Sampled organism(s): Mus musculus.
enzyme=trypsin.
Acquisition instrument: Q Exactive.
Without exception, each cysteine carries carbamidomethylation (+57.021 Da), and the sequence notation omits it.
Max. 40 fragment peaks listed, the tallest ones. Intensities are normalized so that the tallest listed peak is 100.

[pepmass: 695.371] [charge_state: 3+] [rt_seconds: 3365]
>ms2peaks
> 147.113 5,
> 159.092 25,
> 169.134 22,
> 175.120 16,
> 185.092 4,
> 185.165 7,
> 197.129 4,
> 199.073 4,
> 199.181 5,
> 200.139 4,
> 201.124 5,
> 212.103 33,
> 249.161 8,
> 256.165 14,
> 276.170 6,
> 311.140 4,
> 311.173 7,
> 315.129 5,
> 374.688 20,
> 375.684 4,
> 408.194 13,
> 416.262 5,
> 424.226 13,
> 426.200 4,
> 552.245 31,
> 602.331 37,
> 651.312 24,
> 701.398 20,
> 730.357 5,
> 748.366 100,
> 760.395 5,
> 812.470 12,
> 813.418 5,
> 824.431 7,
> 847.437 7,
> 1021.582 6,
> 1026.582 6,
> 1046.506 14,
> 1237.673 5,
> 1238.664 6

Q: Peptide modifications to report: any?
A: No, there is none to report.

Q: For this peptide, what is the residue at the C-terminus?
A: Lysine, symbol K.

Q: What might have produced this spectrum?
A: FKLFYLVDPNVPVGSCTK
Chance of being right: 0.99
Next best: none found

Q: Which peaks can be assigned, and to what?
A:
147.113	y1
169.134	int(VP-28)
197.129	int(VP)
212.103	int(PN)
276.170	b2
311.140	int(FY)
311.173	int(PNV)
374.688	y7^2
408.194	y3
424.226	y8^2
426.200	int(VDPN)
552.245	y5
651.312	y6
730.357	y7-18
748.366	y7
812.470	b6
847.437	y8
1026.582	b8
1237.673	b10

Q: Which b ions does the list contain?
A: b2, b6, b8 and b10.

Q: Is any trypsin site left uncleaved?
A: Yes: after K2 (1 in all).

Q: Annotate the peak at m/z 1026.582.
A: Ion b8 is the peak at m/z 1026.582: the first 8 residues (FKLFYLVD), charge 1+.

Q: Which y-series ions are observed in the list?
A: y1, y3, y5, y6, y7 and y8.